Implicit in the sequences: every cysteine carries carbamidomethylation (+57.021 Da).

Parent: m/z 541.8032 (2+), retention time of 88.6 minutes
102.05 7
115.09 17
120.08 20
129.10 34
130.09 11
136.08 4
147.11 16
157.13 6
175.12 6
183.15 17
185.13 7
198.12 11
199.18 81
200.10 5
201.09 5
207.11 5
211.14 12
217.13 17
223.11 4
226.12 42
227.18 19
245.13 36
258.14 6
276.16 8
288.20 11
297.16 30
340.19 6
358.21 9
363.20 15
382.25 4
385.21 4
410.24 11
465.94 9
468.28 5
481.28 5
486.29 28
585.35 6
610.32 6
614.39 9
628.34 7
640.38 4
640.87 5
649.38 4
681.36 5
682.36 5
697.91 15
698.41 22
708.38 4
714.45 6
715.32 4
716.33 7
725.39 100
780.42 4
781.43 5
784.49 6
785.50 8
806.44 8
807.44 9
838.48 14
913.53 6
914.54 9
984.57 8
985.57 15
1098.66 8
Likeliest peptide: FPIPGGPELR (99%)
Chemical formula: C51H79N13O13; Monoisotopic mass: 1081.5920 Da; Mass error: -0.2 ppm; Cleavages seen: 5 of 9; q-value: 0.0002; Observed mass: 1081.592 Da; Residues whose order the peaks leave open: F1-P2, G5-E8
Ions assigned: 725.39 y7 | 245.13 b2 | 120.08 immonium F | 217.13 a2 | 363.20 y7^2 | 838.48 y8 | 288.20 y2 | 358.21 b3 | 102.05 immonium E | 628.34 y6 | 175.12 y1 | 340.19 int(PEL)
Likely co-fragmented peptide: IIPQALAEAVKPIEK, 3+, precursor 540.66. Ions: 147.11 y1 | 227.18 b2 | 276.16 y2 | 486.29 y4 | 614.39 y5 | 784.49 y7 | 913.53 y8 | 984.57 y9

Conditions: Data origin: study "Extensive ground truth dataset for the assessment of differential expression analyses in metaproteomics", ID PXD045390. Digest: trypsin. Tandem mass spectra were obtained on Orbitrap Exploris 480 by means of HCD fragmentation.